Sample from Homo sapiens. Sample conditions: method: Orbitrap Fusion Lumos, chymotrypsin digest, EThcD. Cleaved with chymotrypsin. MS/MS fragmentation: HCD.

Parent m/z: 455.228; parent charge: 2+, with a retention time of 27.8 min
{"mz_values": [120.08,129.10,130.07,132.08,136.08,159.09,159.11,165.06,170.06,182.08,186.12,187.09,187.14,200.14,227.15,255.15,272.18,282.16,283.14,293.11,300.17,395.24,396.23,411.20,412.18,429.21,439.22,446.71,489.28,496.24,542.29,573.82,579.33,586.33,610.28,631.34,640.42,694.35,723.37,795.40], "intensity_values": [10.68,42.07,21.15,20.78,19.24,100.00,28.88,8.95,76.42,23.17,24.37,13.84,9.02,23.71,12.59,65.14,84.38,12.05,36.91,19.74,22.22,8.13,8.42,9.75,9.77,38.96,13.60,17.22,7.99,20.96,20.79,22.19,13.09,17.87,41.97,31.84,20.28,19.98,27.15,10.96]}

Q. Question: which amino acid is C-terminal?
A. Y = tyrosine.

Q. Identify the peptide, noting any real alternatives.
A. WLNGKEY
ID confidence: very high, 99%

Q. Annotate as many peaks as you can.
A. 182.08 [y(1)]; 439.22 [y(3)]; 496.24 [y(4)]; 610.28 [y(5)]; 723.37 [y(6)]; 300.17 [b(2)]; 293.11 [y(2)-H2O]; 272.18 [a(2)]; 446.71 [parent-NH3 2+]; 429.21 [int(NGKE)]; 136.08 [immonium Y]; 159.09 [immonium W]

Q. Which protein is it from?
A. Immunoglobulin gamma-1 heavy chain (P0DOX5), residues 315 to 321 (not unique: other genes encoding it, 4).

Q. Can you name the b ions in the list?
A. b2.

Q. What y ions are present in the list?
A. y1, y3, y4, y5 and y6.